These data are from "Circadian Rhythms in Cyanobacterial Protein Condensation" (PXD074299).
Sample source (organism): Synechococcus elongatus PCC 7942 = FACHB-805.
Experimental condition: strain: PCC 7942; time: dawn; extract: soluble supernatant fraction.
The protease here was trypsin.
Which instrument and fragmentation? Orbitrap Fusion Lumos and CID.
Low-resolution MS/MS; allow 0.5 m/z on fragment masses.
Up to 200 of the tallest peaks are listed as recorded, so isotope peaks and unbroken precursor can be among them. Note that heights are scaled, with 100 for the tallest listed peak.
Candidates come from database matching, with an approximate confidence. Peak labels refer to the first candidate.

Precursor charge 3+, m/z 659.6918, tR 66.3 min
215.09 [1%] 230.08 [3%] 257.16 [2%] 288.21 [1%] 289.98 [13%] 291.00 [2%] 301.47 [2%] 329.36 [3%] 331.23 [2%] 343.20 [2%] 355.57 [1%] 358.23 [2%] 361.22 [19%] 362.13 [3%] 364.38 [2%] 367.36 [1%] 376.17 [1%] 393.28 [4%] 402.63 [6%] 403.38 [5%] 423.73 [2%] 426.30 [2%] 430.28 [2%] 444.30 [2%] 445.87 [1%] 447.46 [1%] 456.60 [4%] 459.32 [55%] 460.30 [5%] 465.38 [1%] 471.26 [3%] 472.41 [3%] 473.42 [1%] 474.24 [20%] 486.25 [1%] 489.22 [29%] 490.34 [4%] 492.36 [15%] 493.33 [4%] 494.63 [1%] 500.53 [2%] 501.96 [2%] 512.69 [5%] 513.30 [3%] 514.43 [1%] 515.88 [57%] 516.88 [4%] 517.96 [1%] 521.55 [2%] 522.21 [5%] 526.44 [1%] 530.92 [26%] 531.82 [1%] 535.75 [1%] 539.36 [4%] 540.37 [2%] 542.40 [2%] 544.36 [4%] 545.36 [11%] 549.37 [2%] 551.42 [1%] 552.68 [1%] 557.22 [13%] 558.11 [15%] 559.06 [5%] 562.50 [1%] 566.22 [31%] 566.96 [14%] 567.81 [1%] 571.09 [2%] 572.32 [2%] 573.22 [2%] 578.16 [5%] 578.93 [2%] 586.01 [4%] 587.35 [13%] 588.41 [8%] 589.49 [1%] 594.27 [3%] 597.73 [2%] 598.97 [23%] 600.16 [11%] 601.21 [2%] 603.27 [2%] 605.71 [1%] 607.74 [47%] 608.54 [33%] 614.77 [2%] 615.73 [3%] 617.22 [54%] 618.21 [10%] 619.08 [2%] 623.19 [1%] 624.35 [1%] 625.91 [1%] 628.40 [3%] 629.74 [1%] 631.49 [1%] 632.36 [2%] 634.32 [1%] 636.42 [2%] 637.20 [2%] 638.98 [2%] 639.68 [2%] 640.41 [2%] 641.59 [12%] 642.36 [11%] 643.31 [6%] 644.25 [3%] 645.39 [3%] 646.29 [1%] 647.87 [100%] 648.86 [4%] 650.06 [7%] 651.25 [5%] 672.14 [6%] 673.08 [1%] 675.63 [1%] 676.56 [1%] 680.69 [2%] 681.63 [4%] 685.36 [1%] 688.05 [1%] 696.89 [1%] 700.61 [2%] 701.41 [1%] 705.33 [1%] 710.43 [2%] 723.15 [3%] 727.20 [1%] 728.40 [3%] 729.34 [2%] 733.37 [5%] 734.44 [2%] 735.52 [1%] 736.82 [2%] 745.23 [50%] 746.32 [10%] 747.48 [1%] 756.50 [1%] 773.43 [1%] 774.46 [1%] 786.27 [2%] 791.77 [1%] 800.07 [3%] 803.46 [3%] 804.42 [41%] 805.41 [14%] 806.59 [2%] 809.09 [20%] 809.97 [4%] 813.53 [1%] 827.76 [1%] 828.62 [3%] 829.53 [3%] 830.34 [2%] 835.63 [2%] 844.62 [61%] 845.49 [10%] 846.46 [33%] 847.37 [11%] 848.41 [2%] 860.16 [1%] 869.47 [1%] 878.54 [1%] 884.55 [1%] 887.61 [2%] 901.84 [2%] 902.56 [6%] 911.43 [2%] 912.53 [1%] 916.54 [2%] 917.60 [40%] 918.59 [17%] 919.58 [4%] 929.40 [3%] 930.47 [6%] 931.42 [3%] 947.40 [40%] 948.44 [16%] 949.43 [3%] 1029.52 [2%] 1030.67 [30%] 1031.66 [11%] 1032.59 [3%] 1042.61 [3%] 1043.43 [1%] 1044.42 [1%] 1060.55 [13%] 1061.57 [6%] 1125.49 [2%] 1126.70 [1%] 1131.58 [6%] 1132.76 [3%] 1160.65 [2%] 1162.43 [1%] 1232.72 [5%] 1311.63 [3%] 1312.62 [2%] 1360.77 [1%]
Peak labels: 361.22 y3+ +ADR, 489.22 y4+ +Q, 617.22 y5+ +Q, 846.46 y7+ +TQ, 947.40 y8+ +T, 1060.55 y9+ +I, 530.92 y9++, 587.35 y10++ +I, 393.28 b1+ +(tmt)-Y, 492.36 b2+ +V, 733.37 b5+ +PSG, 804.42 b6+ +A, 917.60 b7+ +I, 459.32 b7++, 1030.67 b8+ +I, 515.88 b8++, 1131.58 b9+ +T, 566.22 b9++, 1232.72 b10+ +T, 809.09 b13++ +QQQ, 844.62 b14++ +A, 471.26 y4-H2O+, 607.74 b10-H2O++, 474.24 y8++ or b2-H2O+, 745.23 y6+ or b12++, 362.13 y3+ M+1, 490.34 y4+ M+1, 493.33 b2+ M+1, 618.21 y5+ M+1, 734.44 b5+ M+1, 805.41 b6+ M+1, 847.37 y7+ M+1, 918.59 b7+ M+1, 948.44 y8+ M+1, 1031.66 b8+ M+1, 1061.57 y9+ M+1, 1132.76 b9+ M+1
Candidates, best first: {"(tmt)-YVPSGAIITTQQQADR": "99%"}
Modified residues: a TMT 6/10/11-plex tag on the N-terminus
Chemical formula: C83[13C]4H142N23[15N]O28
Theoretical neutral mass: 1976.0530 Da
Precursor mass error: +0.3 ppm
Bonds covered: 12 of 15
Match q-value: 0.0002